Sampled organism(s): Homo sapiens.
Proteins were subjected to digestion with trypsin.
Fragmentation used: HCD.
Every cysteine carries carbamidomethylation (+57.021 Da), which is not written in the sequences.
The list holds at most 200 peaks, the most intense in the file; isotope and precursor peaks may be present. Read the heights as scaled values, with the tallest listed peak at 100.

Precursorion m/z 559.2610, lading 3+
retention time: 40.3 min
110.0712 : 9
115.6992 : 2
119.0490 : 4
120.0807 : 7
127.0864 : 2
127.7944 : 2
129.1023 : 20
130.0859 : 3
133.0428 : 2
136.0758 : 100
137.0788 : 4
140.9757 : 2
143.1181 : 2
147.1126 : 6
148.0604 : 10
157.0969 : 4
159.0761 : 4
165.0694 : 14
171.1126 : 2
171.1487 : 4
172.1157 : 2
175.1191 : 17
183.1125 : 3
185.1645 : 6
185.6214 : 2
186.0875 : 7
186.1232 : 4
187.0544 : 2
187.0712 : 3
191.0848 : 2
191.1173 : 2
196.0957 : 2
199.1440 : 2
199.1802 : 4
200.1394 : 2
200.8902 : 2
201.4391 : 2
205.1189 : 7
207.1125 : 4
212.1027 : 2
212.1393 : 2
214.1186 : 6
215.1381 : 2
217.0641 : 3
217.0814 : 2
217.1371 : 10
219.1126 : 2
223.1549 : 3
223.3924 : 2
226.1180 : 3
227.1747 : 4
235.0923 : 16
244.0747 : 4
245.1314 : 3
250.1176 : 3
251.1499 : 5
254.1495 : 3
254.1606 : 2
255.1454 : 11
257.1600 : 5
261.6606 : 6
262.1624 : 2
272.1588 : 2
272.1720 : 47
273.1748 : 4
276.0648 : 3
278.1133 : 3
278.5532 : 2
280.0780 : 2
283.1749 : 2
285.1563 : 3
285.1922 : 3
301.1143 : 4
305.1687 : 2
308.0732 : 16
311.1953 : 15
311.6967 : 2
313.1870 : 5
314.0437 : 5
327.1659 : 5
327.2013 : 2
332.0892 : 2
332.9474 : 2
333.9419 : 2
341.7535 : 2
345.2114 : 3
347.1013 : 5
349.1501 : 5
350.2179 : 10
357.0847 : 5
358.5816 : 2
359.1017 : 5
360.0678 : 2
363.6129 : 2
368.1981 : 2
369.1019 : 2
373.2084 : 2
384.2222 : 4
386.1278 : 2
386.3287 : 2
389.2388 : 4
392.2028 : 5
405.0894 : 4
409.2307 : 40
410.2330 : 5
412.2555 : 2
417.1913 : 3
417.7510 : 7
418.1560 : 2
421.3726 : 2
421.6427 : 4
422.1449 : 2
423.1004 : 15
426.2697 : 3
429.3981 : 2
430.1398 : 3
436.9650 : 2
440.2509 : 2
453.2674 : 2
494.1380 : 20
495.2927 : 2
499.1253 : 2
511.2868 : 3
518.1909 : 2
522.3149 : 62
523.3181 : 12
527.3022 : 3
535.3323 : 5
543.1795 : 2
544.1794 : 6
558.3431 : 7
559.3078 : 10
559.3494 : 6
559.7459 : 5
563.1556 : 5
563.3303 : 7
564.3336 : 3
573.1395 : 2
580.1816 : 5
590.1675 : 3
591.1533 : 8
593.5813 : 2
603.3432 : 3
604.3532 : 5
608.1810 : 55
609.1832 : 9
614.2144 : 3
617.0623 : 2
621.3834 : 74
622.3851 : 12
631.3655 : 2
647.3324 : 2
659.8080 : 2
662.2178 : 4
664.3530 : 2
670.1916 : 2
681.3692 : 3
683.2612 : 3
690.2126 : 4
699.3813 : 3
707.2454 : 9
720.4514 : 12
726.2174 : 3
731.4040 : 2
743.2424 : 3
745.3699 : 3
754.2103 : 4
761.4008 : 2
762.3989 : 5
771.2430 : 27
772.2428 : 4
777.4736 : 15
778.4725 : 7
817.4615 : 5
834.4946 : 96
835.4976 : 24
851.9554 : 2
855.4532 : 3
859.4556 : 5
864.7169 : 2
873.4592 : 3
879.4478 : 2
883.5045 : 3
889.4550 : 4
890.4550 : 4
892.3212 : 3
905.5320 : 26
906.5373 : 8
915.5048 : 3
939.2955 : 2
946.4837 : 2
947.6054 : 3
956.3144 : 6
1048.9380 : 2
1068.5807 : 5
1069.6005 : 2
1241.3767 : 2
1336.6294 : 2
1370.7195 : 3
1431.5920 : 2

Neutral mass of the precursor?
The m/z less the proton mass (1.00728), all multiplied by 3, is 1674.761 Da.

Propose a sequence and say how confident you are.
M[+15.9949]CDANYAGGVVLHPR (confident, 99%)

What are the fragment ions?
Imm-H 110.0712, int. GV-CO 129.1023, Imm-C(cam) 133.0428, Imm-Y 136.0758, Imm-Y isotope 137.0788, int. GV 157.0969, int. DA-CO 159.0761, int. VV-CO 171.1487, y(1) 175.1191, int. AN 186.0875, int. DA 187.0712, int. VV 199.1440, y(3)++ 205.1189, int. GGV 214.1186, int. LH-CO 223.1549, b(2)-CH4SO 244.0747, int. NY-CO 250.1176, int. LH 251.1499, y(2)-H2O 254.1606, y(2)-NH3 255.1454, y(4)++ 261.6606, y(4)++ isotope 262.1624, y(2) 272.1720, y(2) isotope 273.1748, int. CD 276.0648, int. NY 278.1133, a(2) 280.0780, int. AGGV 285.1563, int. DAN 301.1143, b(2) 308.0732, y(5)++ 311.1953, y(5)++ isotope 311.6967, int. GGVV 313.1870, int. CDA 347.1013, int. ANY 349.1501, int. VLH 350.2179, b(3)-CH4SO 359.1017, y(7)++ 389.2388, y(3)-NH3 392.2028, b(3)-H2O 405.0894, y(3) 409.2307, y(3) isotope 410.2330, y(8)++ 417.7510, b(3) 423.1004, b(4)-CH4SO 430.1398, y(9)++ 453.2674, b(4) 494.1380, y(4) 522.3149, y(4) isotope 523.3181, b(5)-CH4SO 544.1794, a(5) 580.1816, b(5)-H2O 590.1675, b(5)-NH3 591.1533, y(5)-NH3 604.3532, b(5) 608.1810, b(5) isotope 609.1832, y(5) 621.3834, y(5) isotope 622.3851, b(6)-CH4SO 707.2454, y(6) 720.4514, b(6)-NH3 754.2103, b(6) 771.2430, b(6) isotope 772.2428, y(7) 777.4736, y(7) isotope 778.4725, y(8)-NH3 817.4615, y(8) 834.4946, y(8) isotope 835.4976, b(9)-CH4SO 892.3212, y(9) 905.5320, y(9) isotope 906.5373, b(9)-NH3 939.2955

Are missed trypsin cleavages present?
No.